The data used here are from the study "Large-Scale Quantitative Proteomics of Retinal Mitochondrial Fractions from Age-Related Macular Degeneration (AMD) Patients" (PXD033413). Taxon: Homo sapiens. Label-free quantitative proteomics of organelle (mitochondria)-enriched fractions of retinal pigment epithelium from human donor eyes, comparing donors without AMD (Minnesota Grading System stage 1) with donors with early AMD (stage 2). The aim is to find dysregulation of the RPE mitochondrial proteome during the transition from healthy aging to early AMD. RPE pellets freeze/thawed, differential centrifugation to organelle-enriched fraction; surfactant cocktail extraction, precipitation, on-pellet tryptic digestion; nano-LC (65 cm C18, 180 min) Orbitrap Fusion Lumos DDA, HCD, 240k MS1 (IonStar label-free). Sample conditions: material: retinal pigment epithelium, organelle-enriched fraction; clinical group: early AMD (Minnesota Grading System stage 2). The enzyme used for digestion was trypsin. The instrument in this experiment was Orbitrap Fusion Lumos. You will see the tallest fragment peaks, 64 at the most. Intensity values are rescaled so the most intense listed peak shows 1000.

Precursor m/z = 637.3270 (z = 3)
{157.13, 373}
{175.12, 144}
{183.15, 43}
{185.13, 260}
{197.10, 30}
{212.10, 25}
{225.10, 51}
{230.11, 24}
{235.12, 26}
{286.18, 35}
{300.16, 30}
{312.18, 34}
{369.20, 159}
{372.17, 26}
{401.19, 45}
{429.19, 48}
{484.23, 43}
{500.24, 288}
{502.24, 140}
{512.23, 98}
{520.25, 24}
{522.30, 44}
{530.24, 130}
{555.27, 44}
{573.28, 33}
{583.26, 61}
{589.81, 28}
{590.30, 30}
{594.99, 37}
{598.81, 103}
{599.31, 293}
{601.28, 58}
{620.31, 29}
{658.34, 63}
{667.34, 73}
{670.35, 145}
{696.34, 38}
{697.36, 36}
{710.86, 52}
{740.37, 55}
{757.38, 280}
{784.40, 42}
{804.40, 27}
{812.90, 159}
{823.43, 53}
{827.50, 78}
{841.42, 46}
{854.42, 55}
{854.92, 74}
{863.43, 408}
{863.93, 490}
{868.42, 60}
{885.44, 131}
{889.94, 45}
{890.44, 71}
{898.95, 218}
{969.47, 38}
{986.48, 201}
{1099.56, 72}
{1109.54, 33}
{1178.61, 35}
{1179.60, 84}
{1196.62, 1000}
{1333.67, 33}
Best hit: LATGFSHPLTQSAVMGHR - firm
Mods: none
Formula: C83H132N26O24S
Calculated mass: 1908.9629 Da
Explained intensity: 83%
Protein: Cytochrome b-245 chaperone 1 (CYBC1, Q9BQA9)
Taxon: Homo sapiens
Explained peaks: 1196.62 (y11) | 863.93 (y16++ M+1) | 863.43 (y16++) | 157.13 (a2) | 599.31 (y5) | 500.24 (y4) | 757.38 (y7) | 185.13 (b2) | 898.95 (y17++) | 986.48 (y9) | 369.20 (y3) | 812.90 (y15++) | 670.35 (y6) | 175.12 (y1) | 885.44 (y8) | 598.81 (y11++) | 1179.60 (y11-NH3) | 854.92 (y16-NH3++) | 667.34 (y12++) | 1099.56 (y10) | 890.44 (y17-NH3++) | 658.34 (y12-H2O++) | 854.42 (y16-H2O++) | 710.86 (y13++) | 225.10 (int. SH) | 429.19 (int. GFSH) | 889.94 (y17-H2O++) | 784.40 (y14++) | 696.34 (b7-H2O) | 697.36 (b14-NH3++) | 286.18 (b3) | 1178.61 (y11-H2O) | 1333.67 (y12) | 590.30 (y11-NH3++) | 197.10 (int. SH-CO) | 300.16 (y5++) | 589.81 (y11-H2O++) | 804.40 (y15-NH3++) | 235.12 (int. HP) | 372.17 (int. FSH) | 212.10 (int. TQ-H2O) | 230.11 (int. TQ)